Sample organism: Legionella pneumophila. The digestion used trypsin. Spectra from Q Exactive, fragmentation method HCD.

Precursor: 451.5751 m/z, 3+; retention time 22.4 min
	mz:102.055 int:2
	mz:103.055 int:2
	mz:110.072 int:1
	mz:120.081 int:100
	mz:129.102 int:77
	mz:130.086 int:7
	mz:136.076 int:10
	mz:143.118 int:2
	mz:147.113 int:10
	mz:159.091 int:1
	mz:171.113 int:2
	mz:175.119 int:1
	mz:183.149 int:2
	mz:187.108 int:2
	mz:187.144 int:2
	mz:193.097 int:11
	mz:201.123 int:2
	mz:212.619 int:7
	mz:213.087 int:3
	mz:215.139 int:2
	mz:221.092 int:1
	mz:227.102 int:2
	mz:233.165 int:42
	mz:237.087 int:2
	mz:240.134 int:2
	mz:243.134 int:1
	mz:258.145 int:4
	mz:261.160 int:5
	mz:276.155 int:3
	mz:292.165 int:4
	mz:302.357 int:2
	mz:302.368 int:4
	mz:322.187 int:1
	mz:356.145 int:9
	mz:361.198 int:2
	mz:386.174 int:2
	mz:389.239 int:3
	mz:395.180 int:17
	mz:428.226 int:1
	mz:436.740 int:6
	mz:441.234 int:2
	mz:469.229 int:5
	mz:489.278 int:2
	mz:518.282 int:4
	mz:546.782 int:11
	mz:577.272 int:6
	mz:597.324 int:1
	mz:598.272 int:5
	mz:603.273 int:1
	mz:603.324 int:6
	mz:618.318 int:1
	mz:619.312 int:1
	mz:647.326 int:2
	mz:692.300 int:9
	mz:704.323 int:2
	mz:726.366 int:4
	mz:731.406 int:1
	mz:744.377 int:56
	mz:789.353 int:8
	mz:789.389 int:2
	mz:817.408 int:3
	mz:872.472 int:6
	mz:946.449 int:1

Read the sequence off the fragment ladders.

Converting the precursor at m/z 451.5751 (3+) to neutral mass gives 1351.703 Da.

y series, C-terminal residue first, counted from water plus a proton (19.018):
y1 147.113: +128.095 = K
y2 276.155: +129.042 = E
y3 389.239: +113.084 = L/I
y4 518.282: +129.043 = E
y5 647.326: +129.044 = E
y6 744.377: +97.051 = P
y7 872.472: +128.095 = K
End of the y ladder to MH+: 480.24 = an unassigned stretch

These singly charged ions give only part of the sequence: [480.24 Da]KPEELEK. L stands for leucine or isoleucine, which have the same mass.

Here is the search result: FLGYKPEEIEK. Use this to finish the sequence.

Gap 480.24 -> FLGY (480.237)
Total: 1351.702 Da calculated, 1351.703 Da from the precursor.

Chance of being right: 99%
Fragment ions: 102.055: immonium E | 120.081: immonium F | 129.102: y1-H2O | 130.086: y1-NH3 | 136.076: immonium Y | 143.118: int(LG-CO) | 147.113: y1 | 171.113: int(LG) | 193.097: int(GY-CO) | 215.139: int(EI-CO) | 221.092: int(GY) | 227.102: int(PE) | 233.165: a2 | 243.134: int(EI) | 258.145: y2-H2O | 261.160: b2 | 276.155: y2 | 292.165: int(YK) | 356.145: int(PEE) | 389.239: y3 | 428.226: y7-NH3++ | 436.740: y7++ | 469.229: int(PEEI) | 518.282: y4 | 546.782: y9++ | 598.272: int(PEEIE) | 603.324: y10++ | 647.326: y5 | 726.366: y6-H2O | 744.377: y6 | 872.472: y7